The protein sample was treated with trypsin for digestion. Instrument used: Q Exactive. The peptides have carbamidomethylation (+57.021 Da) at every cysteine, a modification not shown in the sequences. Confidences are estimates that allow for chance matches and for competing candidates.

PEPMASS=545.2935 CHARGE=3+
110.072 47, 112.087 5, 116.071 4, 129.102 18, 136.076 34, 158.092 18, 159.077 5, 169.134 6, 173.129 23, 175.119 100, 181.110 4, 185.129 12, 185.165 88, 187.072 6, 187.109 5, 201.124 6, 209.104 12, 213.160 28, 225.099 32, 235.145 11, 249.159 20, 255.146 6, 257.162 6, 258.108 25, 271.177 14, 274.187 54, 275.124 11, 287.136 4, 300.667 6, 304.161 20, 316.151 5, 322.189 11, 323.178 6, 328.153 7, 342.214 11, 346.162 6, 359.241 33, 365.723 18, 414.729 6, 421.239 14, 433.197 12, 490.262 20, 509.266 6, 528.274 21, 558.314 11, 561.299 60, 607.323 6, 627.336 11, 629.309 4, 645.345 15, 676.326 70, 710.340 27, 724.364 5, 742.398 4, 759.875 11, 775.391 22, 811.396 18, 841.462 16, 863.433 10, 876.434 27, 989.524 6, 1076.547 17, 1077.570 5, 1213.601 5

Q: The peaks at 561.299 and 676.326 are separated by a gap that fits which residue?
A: The gap is 115.027, which matches aspartate (D), residue mass 115.027.

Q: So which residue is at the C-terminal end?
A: R, that is, arginine.

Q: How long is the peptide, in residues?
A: It has 15 residues.

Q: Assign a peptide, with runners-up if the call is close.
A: VLAHHSITVDASEVR
Match confidence: 0.99
Next best: n/a

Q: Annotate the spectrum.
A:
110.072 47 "imm(H)", 112.087 5 "imm(R-NH3)", 116.071 4 "n/a", 129.102 18 "n/a", 136.076 34 "n/a", 158.092 18 "y1-NH3", 159.077 5 "internal-AS", 169.134 6 "n/a", 173.129 23 "internal-SI-CO", 175.119 100 "y1", 181.110 4 "internal-AH-CO", 185.129 12 "internal-LA", 185.165 88 "a2", 187.072 6 "internal-DA", 187.109 5 "n/a", 201.124 6 "internal-SI", 209.104 12 "internal-AH", 213.160 28 "b2", 225.099 32 "internal-HS", 235.145 11 "n/a", 249.159 20 "n/a", 255.146 6 "n/a", 257.162 6 "y2-NH3", 258.108 25 "n/a", 271.177 14 "n/a", 274.187 54 "y2", 275.124 11 "internal-HH", 287.136 4 "n/a", 300.667 6 "n/a", 304.161 20 "n/a", 316.151 5 "internal-TVD", 322.189 11 "internal-LAH", 323.178 6 "b6^2+", 328.153 7 "n/a", 342.214 11 "n/a", 346.162 6 "internal-AHH", 359.241 33 "n/a", 365.723 18 "n/a", 414.729 6 "n/a", 421.239 14 "b8-H2O^2+", 433.197 12 "internal-AHHS", 490.262 20 "y4", 509.266 6 "n/a", 528.274 21 "n/a", 558.314 11 "b5", 561.299 60 "y5", 607.323 6 "n/a", 627.336 11 "b6-H2O", 629.309 4 "n/a", 645.345 15 "b6", 676.326 70 "y6", 710.340 27 "n/a", 724.364 5 "n/a", 742.398 4 "n/a", 759.875 11 "n/a", 775.391 22 "y7", 811.396 18 "n/a", 841.462 16 "b8-H2O", 863.433 10 "n/a", 876.434 27 "y8", 989.524 6 "y9", 1076.547 17 "y10", 1077.570 5 "n/a", 1213.601 5 "n/a"